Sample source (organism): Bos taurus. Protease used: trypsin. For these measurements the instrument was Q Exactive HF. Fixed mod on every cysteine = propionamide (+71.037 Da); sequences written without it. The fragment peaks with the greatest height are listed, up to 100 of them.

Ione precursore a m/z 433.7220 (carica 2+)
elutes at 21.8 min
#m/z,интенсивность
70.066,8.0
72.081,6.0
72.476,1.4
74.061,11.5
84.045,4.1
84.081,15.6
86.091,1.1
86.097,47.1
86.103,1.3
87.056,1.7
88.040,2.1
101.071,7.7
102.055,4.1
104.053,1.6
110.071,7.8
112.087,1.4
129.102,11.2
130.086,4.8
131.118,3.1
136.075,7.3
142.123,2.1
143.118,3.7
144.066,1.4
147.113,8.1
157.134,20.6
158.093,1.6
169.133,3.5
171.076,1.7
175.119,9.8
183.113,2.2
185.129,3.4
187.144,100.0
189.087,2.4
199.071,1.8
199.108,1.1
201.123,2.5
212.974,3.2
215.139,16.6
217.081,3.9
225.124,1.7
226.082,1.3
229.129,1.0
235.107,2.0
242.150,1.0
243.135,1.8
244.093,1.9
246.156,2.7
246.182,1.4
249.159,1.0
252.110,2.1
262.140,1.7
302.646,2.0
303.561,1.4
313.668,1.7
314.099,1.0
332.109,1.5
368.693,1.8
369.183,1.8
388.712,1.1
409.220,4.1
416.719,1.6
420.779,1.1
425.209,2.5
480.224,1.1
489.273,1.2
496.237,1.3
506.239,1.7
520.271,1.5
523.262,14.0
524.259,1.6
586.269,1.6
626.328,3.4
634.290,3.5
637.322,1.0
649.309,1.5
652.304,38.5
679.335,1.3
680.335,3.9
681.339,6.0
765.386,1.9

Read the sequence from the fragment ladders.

Neutral mass 865.429 Da (precursor m/z 433.7220, 2+).

We read the y series from the C-terminus, starting from water plus a proton (19.018):
y1 175.119: +156.101 = R
y2 246.156: +71.037 = A
y3 409.220: +163.064 = Y
y4 523.262: +114.042 = N
y5 652.304: +129.042 = E
y6 765.386: +113.082 = L/I
Gap from the last y ion to MH+: 101.05 = T

Sequence matched: TLENYAR (theoretical mass 865.429 Da). Note that the steps do not separate L from I.

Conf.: 99%
Ions assigned: y1 at 175.119, y2 at 246.156, y3 at 409.220, y4 at 523.262, y5 at 652.304, y6 at 765.386, b2 at 215.139, y1-NH3 at 158.093, y2-NH3 at 229.129, y4-NH3 at 506.239, y5-H2O at 634.290, a1 at 74.061, a2 at 187.144, precursor-NH3 2+ at 425.209, internal-LE-H2O at 225.124, internal-EN-H2O at 226.082, internal-YA at 235.107, internal-LE at 243.135, internal-EN at 244.093, Imm-E-H2O at 84.045, Imm-L/I at 86.097, Imm-N at 87.056, Imm-E at 102.055, Imm-R-NH3 at 112.087, Imm-Y at 136.075